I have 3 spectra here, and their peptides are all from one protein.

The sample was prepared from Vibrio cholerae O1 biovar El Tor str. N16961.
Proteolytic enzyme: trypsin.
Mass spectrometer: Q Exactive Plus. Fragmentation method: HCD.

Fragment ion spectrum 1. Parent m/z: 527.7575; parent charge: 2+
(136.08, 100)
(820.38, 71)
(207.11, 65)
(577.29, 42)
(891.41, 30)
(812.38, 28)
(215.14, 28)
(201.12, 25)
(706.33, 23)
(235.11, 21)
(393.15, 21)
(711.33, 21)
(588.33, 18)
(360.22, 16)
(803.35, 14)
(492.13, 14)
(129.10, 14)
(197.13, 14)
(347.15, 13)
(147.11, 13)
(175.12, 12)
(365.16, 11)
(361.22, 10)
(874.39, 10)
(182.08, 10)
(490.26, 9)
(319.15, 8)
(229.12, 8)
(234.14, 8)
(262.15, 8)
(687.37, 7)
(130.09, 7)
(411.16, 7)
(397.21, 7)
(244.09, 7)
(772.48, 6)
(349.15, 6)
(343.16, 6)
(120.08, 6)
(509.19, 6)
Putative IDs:
1. EITGQEYSK (confidence 99%)
Peak identities:
- 129.10: y1-H2O
- 130.09: y1-NH3
- 136.08: immonium Y
- 147.11: y1
- 215.14: a2
- 234.14: y2
- 397.21: y3
- 711.33: y6
- 803.35: b7-H2O
- 812.38: y7

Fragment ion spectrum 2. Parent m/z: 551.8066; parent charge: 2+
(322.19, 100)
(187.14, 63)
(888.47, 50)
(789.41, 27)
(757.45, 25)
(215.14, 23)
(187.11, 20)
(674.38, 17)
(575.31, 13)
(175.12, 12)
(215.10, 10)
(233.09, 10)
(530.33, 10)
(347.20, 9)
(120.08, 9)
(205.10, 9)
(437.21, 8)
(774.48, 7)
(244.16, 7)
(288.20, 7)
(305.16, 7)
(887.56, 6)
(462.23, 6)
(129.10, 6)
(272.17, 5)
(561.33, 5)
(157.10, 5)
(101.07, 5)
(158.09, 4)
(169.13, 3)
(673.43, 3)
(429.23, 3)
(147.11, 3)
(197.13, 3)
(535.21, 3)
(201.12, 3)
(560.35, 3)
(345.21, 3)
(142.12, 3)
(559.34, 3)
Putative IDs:
1. TIVDVLDATR (confidence 99%)
Peak identities:
- 158.09: y1-NH3
- 175.12: y1
- 187.11: int(VD-CO)
- 187.14: a2
- 197.13: b2-H2O
- 215.10: int(VD)
- 215.14: b2
- 347.20: y3
- 429.23: b4
- 462.23: y4
- 575.31: y5
- 674.38: y6
- 789.41: y7
- 888.47: y8

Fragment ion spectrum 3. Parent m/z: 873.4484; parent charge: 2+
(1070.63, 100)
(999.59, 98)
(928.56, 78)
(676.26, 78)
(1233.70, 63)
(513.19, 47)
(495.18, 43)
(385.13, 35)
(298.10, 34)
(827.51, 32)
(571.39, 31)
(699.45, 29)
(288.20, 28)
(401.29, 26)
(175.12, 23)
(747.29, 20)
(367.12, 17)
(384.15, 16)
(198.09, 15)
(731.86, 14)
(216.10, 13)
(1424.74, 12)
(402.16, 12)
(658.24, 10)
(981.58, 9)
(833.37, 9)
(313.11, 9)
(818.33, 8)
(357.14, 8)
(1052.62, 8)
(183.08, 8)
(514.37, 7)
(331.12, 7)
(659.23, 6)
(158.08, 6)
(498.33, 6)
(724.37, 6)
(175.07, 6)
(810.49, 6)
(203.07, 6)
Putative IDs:
1. [Gln->pyro-Glu]-QADSQYAATQQGLILR (confidence 99%)
Peak identities:
- 288.20: y2
- 298.10: b3
- 313.11: int(DSQ-H2O)
- 331.12: int(DSQ)
- 357.14: a4
- 367.12: b4-H2O
- 385.13: b4
- 401.29: y3
- 402.16: int(ADSQ)
- 495.18: b5-H2O
- 513.19: b5
- 514.37: y4
- 571.39: y5
- 658.24: b6-H2O
- 659.23: b6-NH3
- 676.26: b6
- 699.45: y6
- 747.29: b7
- 810.49: y7-NH3
- 818.33: b8
- 827.51: y7
- 928.56: y8
- 981.58: y9-H2O
- 999.59: y9
- 1052.62: y10-H2O
- 1070.63: y10
- 1233.70: y11

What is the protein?
Outer membrane protein TolC (tolC, Q9K2Y1).

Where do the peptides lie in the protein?
QADSQYAATQQGLILR (113-128), EITGQEYSK (204-212), TIVDVLDATR (382-391).

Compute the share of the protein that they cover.
The protein has 438 residues and they cover 35 of them (8%).